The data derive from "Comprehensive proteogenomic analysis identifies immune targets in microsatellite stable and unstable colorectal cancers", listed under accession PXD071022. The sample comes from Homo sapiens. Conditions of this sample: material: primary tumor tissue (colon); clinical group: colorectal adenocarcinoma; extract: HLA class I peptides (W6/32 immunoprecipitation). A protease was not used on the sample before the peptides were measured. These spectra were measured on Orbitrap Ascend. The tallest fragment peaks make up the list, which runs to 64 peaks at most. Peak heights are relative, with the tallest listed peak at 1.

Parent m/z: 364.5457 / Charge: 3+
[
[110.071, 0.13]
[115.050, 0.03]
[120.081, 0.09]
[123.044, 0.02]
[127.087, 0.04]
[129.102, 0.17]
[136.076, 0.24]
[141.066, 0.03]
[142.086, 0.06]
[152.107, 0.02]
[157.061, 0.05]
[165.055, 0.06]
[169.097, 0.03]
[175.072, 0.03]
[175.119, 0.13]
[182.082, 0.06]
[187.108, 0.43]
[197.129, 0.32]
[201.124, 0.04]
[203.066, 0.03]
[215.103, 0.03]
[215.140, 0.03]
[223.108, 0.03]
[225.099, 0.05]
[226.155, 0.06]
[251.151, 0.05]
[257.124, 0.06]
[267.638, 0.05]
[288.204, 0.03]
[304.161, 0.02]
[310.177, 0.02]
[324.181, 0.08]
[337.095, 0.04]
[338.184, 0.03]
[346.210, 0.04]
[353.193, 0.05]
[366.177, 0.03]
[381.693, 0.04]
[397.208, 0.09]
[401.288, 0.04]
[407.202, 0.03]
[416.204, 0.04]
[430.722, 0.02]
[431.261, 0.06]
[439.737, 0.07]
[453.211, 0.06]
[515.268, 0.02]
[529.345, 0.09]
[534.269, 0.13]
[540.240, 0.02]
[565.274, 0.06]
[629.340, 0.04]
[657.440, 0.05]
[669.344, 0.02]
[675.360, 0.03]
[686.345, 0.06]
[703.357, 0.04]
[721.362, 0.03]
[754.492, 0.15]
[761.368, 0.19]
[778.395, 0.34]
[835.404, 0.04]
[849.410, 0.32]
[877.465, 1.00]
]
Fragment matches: 175.119 is y1; 288.204 is y2; 401.288 is y3; 529.345 is y4; 657.440 is y5; 754.492 is y6; 175.072 is b2; 157.061 is b2-H2O; 136.076 is Y immonium
Suggested sequence: SSYPKQILR (90%)
Molecular formula: C49H82N14O14
Monoisotopic mass: 1090.6135 Da
Precursor mass error: +1.6 ppm
Explained intensity: 14%
Cleavages seen: 7 of 8
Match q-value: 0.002
From protein: Protein ELYS (AHCTF1, Q8WYP5)
Taxon: Homo sapiens